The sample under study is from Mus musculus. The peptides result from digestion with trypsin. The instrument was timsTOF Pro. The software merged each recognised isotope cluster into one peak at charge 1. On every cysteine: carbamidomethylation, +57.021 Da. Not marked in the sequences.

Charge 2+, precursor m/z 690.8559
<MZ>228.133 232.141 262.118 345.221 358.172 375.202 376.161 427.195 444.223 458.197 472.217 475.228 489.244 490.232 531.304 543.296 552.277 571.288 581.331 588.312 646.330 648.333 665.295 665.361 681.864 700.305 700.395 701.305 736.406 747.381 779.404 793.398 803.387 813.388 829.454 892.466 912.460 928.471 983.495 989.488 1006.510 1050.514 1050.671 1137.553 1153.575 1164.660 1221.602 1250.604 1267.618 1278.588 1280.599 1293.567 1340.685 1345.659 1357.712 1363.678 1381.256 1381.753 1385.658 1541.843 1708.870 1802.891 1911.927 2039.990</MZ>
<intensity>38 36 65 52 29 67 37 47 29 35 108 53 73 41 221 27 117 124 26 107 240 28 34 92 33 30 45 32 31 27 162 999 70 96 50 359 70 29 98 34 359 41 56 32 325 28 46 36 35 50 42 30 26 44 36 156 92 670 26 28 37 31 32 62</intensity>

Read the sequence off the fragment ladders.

The precursor at m/z 690.8559 with charge 2+ has a neutral mass of 1379.697 Da.

Here is the y series, read from the C-terminus and starting from water plus a proton (19.018):
y2 232.141: +213.123 = a gap, perhaps G + R, or N + V
y3 345.221: +113.080 = L/I
y4 531.304: +186.083 = W
y5 646.330: +115.026 = D
y6 793.398: +147.068 = F
y7 892.466: +99.068 = V
y8 1006.510: +114.044 = N
y9 1153.575: +147.065 = F
y10 1267.618: +114.043 = N
Subtract the last y ion from the whole peptide (MH+): 113.09 = L/I

From the N-terminus, the b series, with one proton (1.007) as its origin:
b2 228.133: +227.126 = a gap, perhaps A + R, or L/I + N, or Q + V
b3 375.202: +147.069 = F
b4 489.244: +114.042 = N
b5 588.312: +99.068 = V

What the steps support is LNFNVFDWL[213.123]; they leave the rest open. L = Leu or Ile.

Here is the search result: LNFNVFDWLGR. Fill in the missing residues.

GR accounts for the 213.123 gap (calc. 213.123).
Whole peptide: calculated 1379.699 Da, measured 1379.697.

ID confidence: very strong
Marked peaks:
232.141: y2
345.221: y3
531.304: y4
646.330: y5
793.398: y6
892.466: y7
1006.510: y8
1153.575: y9
1267.618: y10
228.133: b2
375.202: b3
489.244: b4
588.312: b5
989.488: y8-NH3
1250.604: y10-NH3
358.172: b3-NH3
472.217: b4-NH3
571.288: b5-NH3
262.118: NF internal
376.161: NFN internal
475.228: NFNV internal